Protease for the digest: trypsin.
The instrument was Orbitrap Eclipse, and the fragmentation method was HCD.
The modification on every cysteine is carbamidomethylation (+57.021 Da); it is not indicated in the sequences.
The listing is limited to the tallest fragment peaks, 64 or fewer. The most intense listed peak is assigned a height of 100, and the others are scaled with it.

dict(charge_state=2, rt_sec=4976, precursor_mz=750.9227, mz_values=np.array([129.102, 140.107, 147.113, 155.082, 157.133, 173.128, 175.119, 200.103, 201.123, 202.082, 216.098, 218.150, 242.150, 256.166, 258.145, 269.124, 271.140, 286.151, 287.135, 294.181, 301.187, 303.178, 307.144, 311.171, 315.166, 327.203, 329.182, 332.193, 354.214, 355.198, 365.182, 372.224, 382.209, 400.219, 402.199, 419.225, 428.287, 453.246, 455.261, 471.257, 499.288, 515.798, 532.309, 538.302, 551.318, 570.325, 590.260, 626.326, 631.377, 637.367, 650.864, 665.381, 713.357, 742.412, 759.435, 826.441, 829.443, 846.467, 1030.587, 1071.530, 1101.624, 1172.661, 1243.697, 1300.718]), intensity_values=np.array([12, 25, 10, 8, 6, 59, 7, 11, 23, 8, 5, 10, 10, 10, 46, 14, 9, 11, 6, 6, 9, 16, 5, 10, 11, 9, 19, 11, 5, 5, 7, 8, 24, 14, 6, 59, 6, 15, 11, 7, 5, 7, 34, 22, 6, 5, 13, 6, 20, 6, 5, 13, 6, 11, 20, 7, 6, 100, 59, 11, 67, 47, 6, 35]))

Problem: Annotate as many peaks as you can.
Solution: 147.113 y1 +K, 218.150 y2 +A, 332.193 y3 +N, 419.225 y4 +S, 532.309 y5 +I, 631.377 y6 +V, 759.435 y7 +Q, 846.467 y8 +S, 1030.587 y9 +K(+56.03), 515.798 y9^2+, 1101.624 y10 +A, 551.318 y10^2+, 1172.661 y11 +A, 1243.697 y12 +A, 1300.718 y13 +G, 650.864 y13^2+, 201.123 b2 +SI, 258.145 b3 +G, 329.182 b4 +A, 400.219 b5 +A, 471.257 b6 +A, 742.412 b8 +K(+56.03)S, 129.102 y1-H2O, 315.166 y3-NH3, 402.199 y4-NH3, 829.443 y8-NH3, 311.171 b4-H2O, 382.209 b5-H2O, 453.246 b6-H2O, 637.367 b7-H2O, 173.128 a2, 301.187 a4, 372.224 a5, 200.103 internal GAA, 202.082 internal SN, 216.098 internal SQ, 242.150 internal IGA, 256.166 internal AK(+56.03), 271.140 internal GAAA, 327.203 internal AAK(+56.03), 499.288 internal K(+56.03)SQV

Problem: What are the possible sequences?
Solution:
- SIGAAAK(+56.03)SQVISNAK [high]